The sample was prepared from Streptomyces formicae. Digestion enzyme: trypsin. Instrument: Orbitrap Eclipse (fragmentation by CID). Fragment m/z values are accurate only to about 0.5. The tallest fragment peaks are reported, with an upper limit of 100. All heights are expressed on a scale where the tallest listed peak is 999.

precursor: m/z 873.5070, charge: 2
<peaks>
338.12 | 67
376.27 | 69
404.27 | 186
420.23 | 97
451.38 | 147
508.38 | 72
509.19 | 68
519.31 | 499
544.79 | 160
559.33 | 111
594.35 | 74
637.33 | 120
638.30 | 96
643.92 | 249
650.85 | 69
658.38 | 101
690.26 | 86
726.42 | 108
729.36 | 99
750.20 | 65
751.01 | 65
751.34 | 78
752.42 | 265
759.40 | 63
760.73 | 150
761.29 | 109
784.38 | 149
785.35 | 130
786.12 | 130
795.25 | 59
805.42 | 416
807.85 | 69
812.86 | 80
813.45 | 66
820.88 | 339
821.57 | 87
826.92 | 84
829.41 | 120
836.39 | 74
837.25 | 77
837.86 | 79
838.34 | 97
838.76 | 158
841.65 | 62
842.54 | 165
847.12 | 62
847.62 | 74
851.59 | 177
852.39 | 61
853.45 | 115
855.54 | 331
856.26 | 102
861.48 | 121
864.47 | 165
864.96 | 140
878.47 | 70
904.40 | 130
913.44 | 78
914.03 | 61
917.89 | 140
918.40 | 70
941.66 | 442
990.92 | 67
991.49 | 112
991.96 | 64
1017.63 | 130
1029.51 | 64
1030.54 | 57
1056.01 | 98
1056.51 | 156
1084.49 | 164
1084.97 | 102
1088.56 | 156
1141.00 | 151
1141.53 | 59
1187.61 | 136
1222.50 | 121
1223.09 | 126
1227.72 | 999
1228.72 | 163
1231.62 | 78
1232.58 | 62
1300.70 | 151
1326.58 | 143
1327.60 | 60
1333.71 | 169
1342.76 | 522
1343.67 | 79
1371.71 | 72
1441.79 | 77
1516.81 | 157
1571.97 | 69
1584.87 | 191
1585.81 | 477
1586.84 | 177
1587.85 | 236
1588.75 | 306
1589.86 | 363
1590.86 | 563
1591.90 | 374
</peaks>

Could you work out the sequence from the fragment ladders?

The neutral mass calculated from the precursor m/z 873.5070 and charge 2+ is 1744.999 Da.

y ladder (C-terminus first), start = water + proton (19.018):
y? 559.33: +540.31 = an unread stretch
y? 658.38: +99.05 = V
y? 729.36: +70.98 = A
y? 842.54: +113.18 = L/I
y? 941.66: +99.12 = V
y? 1056.51: +114.85 = D
y? 1227.72: +171.21 = possibly G + N
y? 1342.76: +115.04 = D
Subtracting the last y ion from MH+: 403.25 = V with the terminal +304.21

The b-ion series, read from the N-terminus, with a start of 1.007 (one proton):
b1 404.27: +403.26 = V with the terminal +304.21
b2 519.31: +115.04 = D
b4 690.26: +170.95 = possibly G + N
b5 805.42: +115.16 = D
b6 904.40: +98.98 = V
b7 1017.63: +113.23 = L/I
b8 1088.56: +70.93 = A
b9 1187.61: +99.05 = V
b10 1300.70: +113.09 = L/I
b11 1371.71: +71.01 = A
b13 1571.97: +200.26 = possibly A + E, or L/I + S, or T + V
Between the last b ion and the whole peptide (MH+ - H2O): 156.03 = R

Together the steps give (+304.21)-VD(170.95 Da)DVLAVLA(200.26 Da)R, with each open stretch written as its mass. Each L may be isoleucine.

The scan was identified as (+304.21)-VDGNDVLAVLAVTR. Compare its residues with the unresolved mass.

170.95 = GN (calculated 171.064)
200.26 = VT (calculated 200.116)
Its calculated mass is 1745.001 Da, and the precursor gives 1744.999.

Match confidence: high
What each peak is:
mz,ion
376.27,a1
404.27,b1
519.31,b2
559.33,y5
658.38,y6
690.26,b4
729.36,y7
805.42,b5
842.54,y8
864.47,prec-H2O^2
904.40,b6
941.66,y9
1017.63,b7
1056.51,y10
1088.56,b8
1187.61,b9
1227.72,y12
1228.72,y12 13C
1300.70,b10
1342.76,y13
1343.67,y13 13C
1371.71,b11
1571.97,b13